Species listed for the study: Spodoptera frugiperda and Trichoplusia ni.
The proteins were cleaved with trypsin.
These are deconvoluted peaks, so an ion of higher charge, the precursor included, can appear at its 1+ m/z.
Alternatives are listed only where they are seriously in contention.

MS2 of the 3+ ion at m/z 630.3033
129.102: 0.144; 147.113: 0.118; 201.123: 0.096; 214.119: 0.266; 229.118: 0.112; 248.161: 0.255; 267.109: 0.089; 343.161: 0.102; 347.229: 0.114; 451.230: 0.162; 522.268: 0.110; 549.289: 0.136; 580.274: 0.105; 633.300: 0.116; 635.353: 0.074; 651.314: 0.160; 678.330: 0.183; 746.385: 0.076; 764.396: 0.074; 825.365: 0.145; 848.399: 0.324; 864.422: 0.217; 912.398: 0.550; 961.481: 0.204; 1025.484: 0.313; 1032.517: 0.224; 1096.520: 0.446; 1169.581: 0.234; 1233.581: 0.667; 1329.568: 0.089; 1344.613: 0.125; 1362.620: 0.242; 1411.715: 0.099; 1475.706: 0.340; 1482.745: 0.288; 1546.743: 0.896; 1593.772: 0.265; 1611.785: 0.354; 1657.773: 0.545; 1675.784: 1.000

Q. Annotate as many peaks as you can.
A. 129.102 y1-18, 147.113 y1, 201.123 int. LS, 214.119 b3, 229.118 int. VE, 248.161 y2, 267.109 int. EH, 343.161 b4, 347.229 y3, 451.230 int. ALEH, 549.289 y5, 678.330 y6, 825.365 y7, 848.399 y8-64, 864.422 b9, 912.398 y8, 961.481 y9-64, 1025.484 y9, 1032.517 y10-64, 1096.520 y10, 1169.581 y11-64, 1233.581 y11, 1344.613 y12-18, 1362.620 y12, 1411.715 y13-64, 1475.706 y13, 1482.745 y14-64, 1546.743 y14, 1611.785 y15-64, 1657.773 y15-18, 1675.784 y15

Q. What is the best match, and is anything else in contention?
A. GGVEALEHALSM[+15.9949]ESDVTK
Assignment confidence: very high, 99%
Other contenders: n/a